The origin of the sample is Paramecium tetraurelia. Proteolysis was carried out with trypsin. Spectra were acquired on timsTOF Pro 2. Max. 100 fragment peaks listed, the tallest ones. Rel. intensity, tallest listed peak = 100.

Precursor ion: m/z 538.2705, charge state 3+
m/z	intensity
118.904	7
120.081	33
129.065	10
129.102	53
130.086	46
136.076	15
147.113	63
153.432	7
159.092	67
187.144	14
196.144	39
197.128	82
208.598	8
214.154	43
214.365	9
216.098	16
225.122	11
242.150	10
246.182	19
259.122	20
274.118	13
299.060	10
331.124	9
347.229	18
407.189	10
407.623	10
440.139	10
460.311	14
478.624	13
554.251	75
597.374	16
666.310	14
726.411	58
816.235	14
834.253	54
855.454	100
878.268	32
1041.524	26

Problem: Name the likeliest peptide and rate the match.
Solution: QLTNDWEEHLTVK (confident)

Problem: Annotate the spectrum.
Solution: {"y1": 147.113, "y2": 246.182, "y3": 347.229, "y4": 460.311, "y5": 597.374, "y6": 726.411, "y7": 855.454, "y8": 1041.524, "b2": 242.150, "y1-H2O": 129.102, "y1-NH3": 130.086, "b2-NH3": 225.122, "b5-H2O": 554.251, "a2": 214.154, "TN internal": 216.098, "TND internal": 331.124, "immonium W": 159.092}